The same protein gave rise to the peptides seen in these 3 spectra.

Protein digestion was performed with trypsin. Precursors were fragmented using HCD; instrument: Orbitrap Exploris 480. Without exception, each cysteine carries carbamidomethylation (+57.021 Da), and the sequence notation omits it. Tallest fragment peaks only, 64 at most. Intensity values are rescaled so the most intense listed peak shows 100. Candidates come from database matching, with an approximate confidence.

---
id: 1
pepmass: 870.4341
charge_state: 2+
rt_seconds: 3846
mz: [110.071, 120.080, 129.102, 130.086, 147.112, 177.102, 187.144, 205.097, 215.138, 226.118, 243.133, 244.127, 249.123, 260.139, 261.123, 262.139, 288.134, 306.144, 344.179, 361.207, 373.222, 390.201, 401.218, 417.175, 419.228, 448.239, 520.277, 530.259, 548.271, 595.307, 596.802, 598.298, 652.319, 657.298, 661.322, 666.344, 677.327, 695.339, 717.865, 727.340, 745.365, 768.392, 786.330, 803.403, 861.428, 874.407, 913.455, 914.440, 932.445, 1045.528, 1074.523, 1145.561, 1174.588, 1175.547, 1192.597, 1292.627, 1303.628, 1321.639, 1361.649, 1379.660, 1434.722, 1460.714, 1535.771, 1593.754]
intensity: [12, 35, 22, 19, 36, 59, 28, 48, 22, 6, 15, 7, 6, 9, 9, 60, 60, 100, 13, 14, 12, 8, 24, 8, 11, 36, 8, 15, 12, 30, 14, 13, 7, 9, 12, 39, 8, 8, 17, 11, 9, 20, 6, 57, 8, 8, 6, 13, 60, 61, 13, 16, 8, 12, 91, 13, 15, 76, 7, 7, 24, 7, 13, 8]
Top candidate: GFTLEFLEHAFSVDK
Match probability: 99%
Ion assignments:
147.112: y(1)
262.139: y(2)
361.207: y(3)
448.239: y(4)
595.307: y(5)
666.344: y(6)
803.403: y(7)
932.445: y(8)
1045.528: y(9)
1192.597: y(10)
596.802: y(10)++
1321.639: y(11)
661.322: y(11)++
1434.722: y(12)
717.865: y(12)++
1535.771: y(13)
768.392: y(13)++
205.097: b(2)
306.144: b(3)
419.228: b(4)
548.271: b(5)
695.339: b(6)
1074.523: b(9)
1145.561: b(10)
1292.627: b(11)
1379.660: b(12)
1593.754: b(14)
129.102: y(1)-H2O
130.086: y(1)-NH3
244.127: y(2)-H2O
344.179: y(3)-NH3
914.440: y(8)-H2O
1174.588: y(10)-H2O
1303.628: y(11)-H2O
652.319: y(11)-H2O++
288.134: b(3)-H2O
401.218: b(4)-H2O
530.259: b(5)-H2O
677.327: b(6)-H2O
1361.649: b(12)-H2O
1460.714: b(13)-H2O
177.102: a(2)
520.277: a(5)
861.428: parent-H2O++
187.144: internal TL-CO
215.138: internal TL
243.133: internal LE
249.123: internal FT
390.201: internal LEF
110.071: imm H
120.080: imm F

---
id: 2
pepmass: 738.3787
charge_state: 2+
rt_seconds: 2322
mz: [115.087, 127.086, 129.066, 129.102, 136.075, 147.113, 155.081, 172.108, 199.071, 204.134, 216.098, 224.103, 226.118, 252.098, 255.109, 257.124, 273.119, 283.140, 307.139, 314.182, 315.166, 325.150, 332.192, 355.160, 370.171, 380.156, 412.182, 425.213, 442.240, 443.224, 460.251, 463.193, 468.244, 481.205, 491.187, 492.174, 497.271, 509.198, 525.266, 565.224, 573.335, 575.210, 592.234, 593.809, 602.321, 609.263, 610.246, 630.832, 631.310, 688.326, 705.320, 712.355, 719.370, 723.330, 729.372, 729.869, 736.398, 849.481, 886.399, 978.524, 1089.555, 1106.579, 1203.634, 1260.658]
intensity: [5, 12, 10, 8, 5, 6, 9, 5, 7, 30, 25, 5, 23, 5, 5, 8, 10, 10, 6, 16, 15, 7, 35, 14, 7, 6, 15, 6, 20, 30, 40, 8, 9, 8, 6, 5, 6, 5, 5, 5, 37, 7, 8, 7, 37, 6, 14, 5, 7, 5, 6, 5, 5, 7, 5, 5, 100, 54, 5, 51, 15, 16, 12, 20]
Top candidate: TNGPQEIYIQQGK
Match probability: 99%
Ion assignments:
147.113: y(1)
204.134: y(2)
332.192: y(3)
460.251: y(4)
573.335: y(5)
736.398: y(6)
849.481: y(7)
978.524: y(8)
1106.579: y(9)
1203.634: y(10)
602.321: y(10)++
1260.658: y(11)
630.832: y(11)++
216.098: b(2)
273.119: b(3)
370.171: b(4)
129.102: y(1)-H2O
314.182: y(3)-H2O
315.166: y(3)-NH3
442.240: y(4)-H2O
443.224: y(4)-NH3
719.370: y(6)-NH3
1089.555: y(9)-NH3
593.809: y(10)-NH3++
199.071: b(2)-NH3
255.109: b(3)-H2O
481.205: b(5)-NH3
609.263: b(6)-H2O
610.246: b(6)-NH3
723.330: b(7)-NH3
886.399: b(8)-NH3
729.372: parent-H2O++
729.869: parent-NH3++
127.086: internal GP-CO
155.081: internal GP
226.118: internal PQ
257.124: internal QQ
283.140: internal GPQ
355.160: internal PQE
412.182: internal GPQE
468.244: internal PQEI
631.310: internal PQEIY
136.075: imm Y

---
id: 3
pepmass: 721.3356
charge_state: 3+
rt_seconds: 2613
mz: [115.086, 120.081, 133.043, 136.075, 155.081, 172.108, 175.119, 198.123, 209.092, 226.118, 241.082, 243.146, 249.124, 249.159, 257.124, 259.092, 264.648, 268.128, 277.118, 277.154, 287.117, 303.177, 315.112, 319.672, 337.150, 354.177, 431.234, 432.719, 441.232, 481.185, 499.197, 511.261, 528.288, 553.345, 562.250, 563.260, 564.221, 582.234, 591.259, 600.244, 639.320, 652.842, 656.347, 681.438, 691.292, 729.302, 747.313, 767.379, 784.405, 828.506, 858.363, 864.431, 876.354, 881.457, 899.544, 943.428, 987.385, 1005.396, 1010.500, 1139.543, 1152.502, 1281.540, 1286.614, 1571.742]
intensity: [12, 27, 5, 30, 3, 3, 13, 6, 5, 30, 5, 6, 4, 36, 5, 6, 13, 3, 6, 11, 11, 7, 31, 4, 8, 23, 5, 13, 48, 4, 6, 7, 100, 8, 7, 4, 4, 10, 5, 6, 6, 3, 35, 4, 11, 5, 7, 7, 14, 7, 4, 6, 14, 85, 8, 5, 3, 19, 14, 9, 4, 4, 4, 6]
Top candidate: IYPGCPSTFEEPQQPQQR
Match probability: 99%
Ion assignments:
175.119: y(1)
303.177: y(2)
528.288: y(4)
264.648: y(4)++
656.347: y(5)
784.405: y(6)
881.457: y(7)
441.232: y(7)++
1010.500: y(8)
1139.543: y(9)
1286.614: y(10)
1571.742: y(13)
943.428: y(16)++
277.154: b(2)
591.259: b(5)
1152.502: b(10)
1281.540: b(11)
511.261: y(4)-NH3
639.320: y(5)-NH3
767.379: y(6)-NH3
864.431: y(7)-NH3
432.719: y(7)-NH3++
249.159: a(2)
563.260: a(5)
155.081: internal PG
198.123: internal PQ-CO
226.118: internal PQ
241.082: internal EE-H2O
249.124: internal TF
257.124: internal QQ
259.092: internal EE
277.118: internal FE
315.112: internal PGC
354.177: internal PQQ
499.197: internal PGCPS
562.250: internal PSTFE
600.244: internal PGCPST
691.292: internal PSTFEE
120.081: imm F
133.043: imm C(cam)
136.075: imm Y

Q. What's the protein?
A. Glycinin G1 (GY1, P04776, Glycine max).

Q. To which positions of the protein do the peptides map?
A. TNGPQEIYIQQGK (85-97), IYPGCPSTFEEPQQPQQR (103-120), GFTLEFLEHAFSVDK (223-237).

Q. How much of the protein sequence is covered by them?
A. 46 out of 495 residues (9%).